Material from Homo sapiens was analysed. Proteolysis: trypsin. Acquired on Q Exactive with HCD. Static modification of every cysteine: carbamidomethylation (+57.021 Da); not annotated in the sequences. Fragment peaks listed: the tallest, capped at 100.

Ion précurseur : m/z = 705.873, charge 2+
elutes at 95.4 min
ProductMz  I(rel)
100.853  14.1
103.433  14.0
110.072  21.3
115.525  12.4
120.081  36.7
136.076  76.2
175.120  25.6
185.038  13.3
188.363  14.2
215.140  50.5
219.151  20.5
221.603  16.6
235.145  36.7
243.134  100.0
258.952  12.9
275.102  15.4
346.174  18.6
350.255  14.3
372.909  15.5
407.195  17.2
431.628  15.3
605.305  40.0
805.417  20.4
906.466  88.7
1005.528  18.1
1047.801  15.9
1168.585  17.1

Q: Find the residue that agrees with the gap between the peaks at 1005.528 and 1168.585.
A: The step is 163.057; tyrosine (Y) has residue mass 163.063 and matches it.

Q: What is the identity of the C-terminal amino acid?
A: R (arginine).

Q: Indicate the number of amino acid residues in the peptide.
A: The peptide has 12 residues.

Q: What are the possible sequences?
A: IEYVTVTPEGFR (0.99)

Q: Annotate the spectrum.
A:
- 120.081: F immonium
- 136.076: Y immonium
- 175.120: y1
- 215.140: a2
- 243.134: b2
- 605.305: y5
- 805.417: y7
- 906.466: y8
- 1005.528: y9
- 1168.585: y10

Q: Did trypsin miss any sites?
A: No missed cleavages.

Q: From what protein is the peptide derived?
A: Transcription elongation factor SPT6 (SUPT6H, Q7KZ85), residues 1484 to 1495.